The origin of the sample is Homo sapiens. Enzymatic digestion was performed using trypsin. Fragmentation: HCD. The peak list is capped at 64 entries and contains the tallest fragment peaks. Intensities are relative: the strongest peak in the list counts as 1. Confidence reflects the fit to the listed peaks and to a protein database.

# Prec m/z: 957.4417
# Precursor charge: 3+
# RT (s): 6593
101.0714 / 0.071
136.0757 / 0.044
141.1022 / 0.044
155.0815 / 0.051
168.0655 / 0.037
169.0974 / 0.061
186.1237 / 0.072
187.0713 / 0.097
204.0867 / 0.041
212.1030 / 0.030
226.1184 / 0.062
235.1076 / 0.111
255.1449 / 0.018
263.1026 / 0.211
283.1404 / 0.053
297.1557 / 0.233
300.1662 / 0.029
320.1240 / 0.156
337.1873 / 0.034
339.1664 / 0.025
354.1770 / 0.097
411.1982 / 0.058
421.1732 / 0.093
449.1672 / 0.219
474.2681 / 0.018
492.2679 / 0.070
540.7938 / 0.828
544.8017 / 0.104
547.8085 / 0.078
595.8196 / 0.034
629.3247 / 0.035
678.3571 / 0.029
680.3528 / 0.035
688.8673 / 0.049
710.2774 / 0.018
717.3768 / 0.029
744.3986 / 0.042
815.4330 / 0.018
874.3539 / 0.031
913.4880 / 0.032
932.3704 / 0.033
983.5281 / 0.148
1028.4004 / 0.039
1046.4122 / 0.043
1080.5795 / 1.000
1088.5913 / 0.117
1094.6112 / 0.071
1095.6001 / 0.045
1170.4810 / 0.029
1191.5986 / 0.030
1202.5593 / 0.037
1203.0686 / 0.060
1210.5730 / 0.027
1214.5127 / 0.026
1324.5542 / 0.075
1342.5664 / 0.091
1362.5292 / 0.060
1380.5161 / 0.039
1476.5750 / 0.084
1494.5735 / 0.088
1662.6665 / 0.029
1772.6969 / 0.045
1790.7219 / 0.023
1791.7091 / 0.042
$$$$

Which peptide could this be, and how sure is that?
DFGEPGPSSGN[Deamidated]GGGYGGPAQPPAAAQAAQQK
Posterior probability: 99%

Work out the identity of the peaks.
101.0714: imm. Q | 136.0757: imm. Y | 141.1022: int(PA-CO) | 155.0815: int(PG) | 169.0974: int(PA) | 187.0713: int(GE) | 212.1030: int(GGP) | 226.1184: int(QP) | 235.1076: a2+ | 263.1026: b2+ | 283.1404: int(GGPA) | 297.1557: int(PAQ) | 320.1240: b3+ | 337.1873: y6++ | 339.1664: int(PGPS) | 354.1770: int(GPAQ) | 421.1732: a4+ | 449.1672: b4+ | 474.2681: y4+ | 492.2679: y10++ | 540.7938: y11++ | 680.3528: y14-NH3++ | 688.8673: y14++ | 717.3768: y15++ | 744.3986: y7+ | 815.4330: y8+ | 874.3539: b9+ | 983.5281: y10+ | 1028.4004: b11-H2O+ | 1046.4122: b11+ | 1080.5795: y11+ | 1191.5986: y12-NH3+ | 1202.5593: y27-H2O++ | 1203.0686: y27-NH3++ | 1362.5292: b15-H2O+ | 1476.5750: b17-H2O+ | 1494.5735: b17+ | 1662.6665: b19+ | 1772.6969: b20-H2O+ | 1790.7219: b20+

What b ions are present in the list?
b2, b3, b4, b9, b11, b17, b19 and b20.